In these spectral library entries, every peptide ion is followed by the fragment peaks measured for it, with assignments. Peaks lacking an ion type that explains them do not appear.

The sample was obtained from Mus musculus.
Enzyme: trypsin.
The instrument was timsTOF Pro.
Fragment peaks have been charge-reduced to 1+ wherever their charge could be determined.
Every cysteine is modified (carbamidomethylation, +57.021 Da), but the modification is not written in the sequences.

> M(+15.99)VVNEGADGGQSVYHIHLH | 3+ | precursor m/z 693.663
1) m/z 247.112 (29.3) = b2
2) m/z 301.128 (7.4) = int(YH)
3) m/z 346.177 (26.8) = b3
4) m/z 519.305 (14.1) = y4
5) m/z 589.264 (18.5) = b5
6) m/z 656.361 (17.7) = y5
7) m/z 681.827 (8.7) = y12^2
8) m/z 819.426 (19.0) = y6
9) m/z 867.403 (24.6) = y16^2
10) m/z 918.488 (7.9) = y7
11) m/z 1247.627 (14.0) = y11
12) m/z 1490.713 (38.1) = y14
13) m/z 1619.759 (30.6) = y15
14) m/z 1715.790 (13.2) = y16-H2O
15) m/z 1815.832 (16.6) = y17-NH3
16) m/z 1832.865 (82.5) = y17
17) m/z 2078.975 (100.0) = precursor
Confidence: confident, 99%

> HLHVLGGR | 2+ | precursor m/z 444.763
1) m/z 223.155 (8.4) = a2
2) m/z 251.149 (13.1) = b2
3) m/z 272.133 (4.9) = y3-NH3
4) m/z 289.161 (3.1) = y3
5) m/z 319.689 (2.5) = y6^2
6) m/z 350.220 (5.2) = int(LHV)
7) m/z 370.197 (13.4) = b3-H2O
8) m/z 385.219 (6.0) = y4-NH3
9) m/z 402.244 (16.5) = y4
10) m/z 484.285 (3.2) = y5-NH3
11) m/z 487.277 (4.0) = b4
12) m/z 501.314 (23.4) = y5
13) m/z 621.347 (11.7) = y6-NH3
14) m/z 638.372 (100.0) = y6
15) m/z 734.433 (3.8) = y7-NH3
16) m/z 751.455 (33.9) = y7
17) m/z 888.514 (13.2) = precursor
Confidence: fairly confident, 95%
Alternatives: HIHVLGGR, doubtful, 5%

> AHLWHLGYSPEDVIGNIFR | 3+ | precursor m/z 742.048
1) m/z 209.103 (3.9) = b2
2) m/z 322.182 (3.9) = b3
3) m/z 342.128 (5.9) = int(PED)
4) m/z 408.218 (6.9) = b7^2
5) m/z 441.200 (3.8) = int(PEDV)
6) m/z 489.752 (8.0) = b8^2
7) m/z 549.311 (9.3) = y4
8) m/z 606.335 (56.2) = y5
9) m/z 623.826 (6.1) = y11^2
10) m/z 719.418 (47.9) = y6
11) m/z 758.406 (10.1) = b6
12) m/z 815.432 (4.0) = b7
13) m/z 818.484 (8.4) = y7
14) m/z 933.511 (17.5) = y8
15) m/z 1047.515 (17.0) = b9-H2O
16) m/z 1062.550 (4.4) = y9
17) m/z 1065.522 (41.2) = b9
18) m/z 1159.606 (36.5) = y10
19) m/z 1246.640 (4.9) = y11
20) m/z 1291.626 (16.1) = b11
21) m/z 1388.630 (4.3) = b12-H2O
22) m/z 1406.646 (49.2) = b12
23) m/z 1477.724 (5.9) = a13
24) m/z 1505.713 (35.1) = b13
25) m/z 1579.792 (4.1) = y14
26) m/z 1618.798 (12.1) = b14
27) m/z 1716.863 (9.1) = y15
28) m/z 1998.007 (6.2) = y17-H2O
29) m/z 2016.027 (6.9) = y17
30) m/z 2224.124 (100.0) = precursor
Confidence: confident, 99%